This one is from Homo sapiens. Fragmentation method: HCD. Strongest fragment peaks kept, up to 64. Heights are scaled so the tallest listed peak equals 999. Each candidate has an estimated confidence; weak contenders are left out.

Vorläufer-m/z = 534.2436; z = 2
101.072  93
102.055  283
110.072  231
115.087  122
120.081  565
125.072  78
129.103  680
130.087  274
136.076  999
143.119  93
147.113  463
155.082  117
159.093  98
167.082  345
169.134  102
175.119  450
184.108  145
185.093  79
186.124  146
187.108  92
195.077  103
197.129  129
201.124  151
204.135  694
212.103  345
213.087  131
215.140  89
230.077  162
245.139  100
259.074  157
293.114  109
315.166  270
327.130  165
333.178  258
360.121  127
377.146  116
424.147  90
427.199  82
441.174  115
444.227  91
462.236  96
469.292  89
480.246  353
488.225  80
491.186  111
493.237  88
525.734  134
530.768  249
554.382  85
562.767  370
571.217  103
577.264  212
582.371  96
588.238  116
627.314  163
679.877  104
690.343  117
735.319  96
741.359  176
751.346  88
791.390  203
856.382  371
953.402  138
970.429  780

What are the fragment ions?
970.43 is y8, 204.14 is y2, 129.10 is y1-H2O, 120.08 is Imm-F, 147.11 is y1, 856.38 is y7, 480.25 is y4, 212.10 is b2, 102.06 is Imm-E, 130.09 is y1-NH3, 315.17 is y3-H2O, 333.18 is y3, 741.36 is y6, 327.13 is b3, 627.31 is y5, 230.08 is internal-ND, 186.12 is y2-H2O, 184.11 is a2, 953.40 is y8-NH3, 525.73 is precursor-NH3 2+, 588.24 is b5, 377.15 is internal-DNF, 441.17 is b4, 491.19 is internal-NDNF, 195.08 is b2-NH3, 571.22 is b5-NH3, 462.24 is y4-H2O, 187.11 is y2-NH3, 424.15 is b4-NH3

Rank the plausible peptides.
PNDNFFEGK
Conf.: 0.99

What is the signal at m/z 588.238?
The peak at m/z 588.238 is the ion b5, which here means the first 5 residues (PNDNF), charge 1+.

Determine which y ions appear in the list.
y1, y2, y3, y4, y5, y6, y7 and y8.